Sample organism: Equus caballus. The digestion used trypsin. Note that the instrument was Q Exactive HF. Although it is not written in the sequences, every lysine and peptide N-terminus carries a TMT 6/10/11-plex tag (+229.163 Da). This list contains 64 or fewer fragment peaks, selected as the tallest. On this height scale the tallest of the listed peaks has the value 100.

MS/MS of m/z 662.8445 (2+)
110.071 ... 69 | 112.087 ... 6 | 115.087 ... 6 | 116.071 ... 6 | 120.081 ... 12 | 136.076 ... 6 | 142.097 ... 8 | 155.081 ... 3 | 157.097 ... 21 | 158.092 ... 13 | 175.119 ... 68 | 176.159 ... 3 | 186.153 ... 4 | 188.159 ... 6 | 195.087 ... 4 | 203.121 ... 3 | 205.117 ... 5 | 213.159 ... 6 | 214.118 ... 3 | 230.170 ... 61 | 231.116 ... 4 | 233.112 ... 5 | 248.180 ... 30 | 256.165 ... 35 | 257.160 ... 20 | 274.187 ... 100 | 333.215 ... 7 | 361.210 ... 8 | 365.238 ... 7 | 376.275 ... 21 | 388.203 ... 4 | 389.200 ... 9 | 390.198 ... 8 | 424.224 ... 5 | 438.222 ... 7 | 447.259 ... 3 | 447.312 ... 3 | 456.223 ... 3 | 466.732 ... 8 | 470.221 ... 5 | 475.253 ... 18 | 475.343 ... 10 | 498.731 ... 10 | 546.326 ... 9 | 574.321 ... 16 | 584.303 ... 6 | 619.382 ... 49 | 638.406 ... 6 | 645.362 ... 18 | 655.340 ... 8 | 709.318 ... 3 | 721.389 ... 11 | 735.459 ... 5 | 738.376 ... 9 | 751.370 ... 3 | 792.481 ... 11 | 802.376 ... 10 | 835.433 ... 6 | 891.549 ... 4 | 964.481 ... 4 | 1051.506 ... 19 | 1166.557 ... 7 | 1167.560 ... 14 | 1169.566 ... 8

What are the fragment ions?
175.119 -> y1 +R, 274.187 -> y2 +V, 751.370 -> y6, 964.481 -> y8 +NV, 361.210 -> b1 +M, 475.253 -> b2 +N, 574.321 -> b3 +V, 721.389 -> b4 +F, 835.433 -> b5 +N, 1051.506 -> b7 +TD, 158.092 -> y1-17, 257.160 -> y2-17, 333.215 -> a1, 447.259 -> a2, 546.326 -> a3, 112.087 -> Imm-R-17, 120.081 -> Imm-F, 230.170 -> cleaved tag

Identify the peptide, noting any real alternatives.
MNVFNTDVR
Certainty: 0.99

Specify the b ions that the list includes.
b1, b2, b3, b4, b5 and b7.

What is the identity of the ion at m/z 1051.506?
Assignment for m/z 1051.506: b7, i.e. the first 7 residues (MNVFNTD), charge 1+.

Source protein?
Calcium-transporting ATPase (ATP2A1, A0A5F5PZQ9), residues 452 to 460.

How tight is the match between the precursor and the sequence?
The calculated m/z equals 662.8477; accordingly, the error equals -4.8 ppm.